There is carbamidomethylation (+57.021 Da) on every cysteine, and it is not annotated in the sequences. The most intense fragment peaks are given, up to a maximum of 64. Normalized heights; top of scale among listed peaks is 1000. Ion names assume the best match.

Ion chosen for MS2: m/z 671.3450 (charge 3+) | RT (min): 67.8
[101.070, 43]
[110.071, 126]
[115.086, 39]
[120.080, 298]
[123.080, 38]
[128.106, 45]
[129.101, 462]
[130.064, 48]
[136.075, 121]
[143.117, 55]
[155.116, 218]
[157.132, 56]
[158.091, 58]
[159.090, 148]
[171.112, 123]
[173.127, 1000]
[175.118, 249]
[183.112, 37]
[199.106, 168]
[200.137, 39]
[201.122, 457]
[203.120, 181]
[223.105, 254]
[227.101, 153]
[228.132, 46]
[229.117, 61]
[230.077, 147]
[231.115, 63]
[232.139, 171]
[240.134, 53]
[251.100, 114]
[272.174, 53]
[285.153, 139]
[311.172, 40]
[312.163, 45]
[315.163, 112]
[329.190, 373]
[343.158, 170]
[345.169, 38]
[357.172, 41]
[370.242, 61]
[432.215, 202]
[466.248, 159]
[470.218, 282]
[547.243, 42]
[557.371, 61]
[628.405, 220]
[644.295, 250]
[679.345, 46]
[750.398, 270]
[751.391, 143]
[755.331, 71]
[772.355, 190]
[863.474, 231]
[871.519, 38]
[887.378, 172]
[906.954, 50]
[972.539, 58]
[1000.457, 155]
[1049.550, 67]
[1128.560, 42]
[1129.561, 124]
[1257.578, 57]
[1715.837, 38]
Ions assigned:
y1 175.118
y2 232.139
y4 432.215
y5 547.243
y6 644.295
y7 772.355
y8 887.378
y9 1000.457
y10 1128.560
b2 201.122
y1-NH3 158.091
y7-NH3 755.331
b2-H2O 183.112
a2 173.127
int. GGI 228.132
int. DGG 230.077
int. LDGG 343.158
int. LDQ 357.172
imm. Q 101.070
Candidate peptides:
1) SLLDGGIVEKLDQPDAEGR, probability 0.99
Formula: C85H142N24O32
Precursor error: -4.5 ppm
Bonds covered: 10 of 18
Precursor neutral mass: 2011.013 Da
Residues the ladder does not order: S1-L2, L3-E9, A16-E17

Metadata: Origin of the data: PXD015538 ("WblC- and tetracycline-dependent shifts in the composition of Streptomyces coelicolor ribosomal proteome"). The sample is from Streptomyces coelicolor A3(2). Sample details: strain: A3(2); material: 70S ribosome fraction; genotype: wblC deletion mutant; treatment: tetracycline; dose: 0.25 µg/ml; time: 2 h. Protease used: trypsin. Tandem mass spectra were obtained on Q Exactive by means of HCD fragmentation.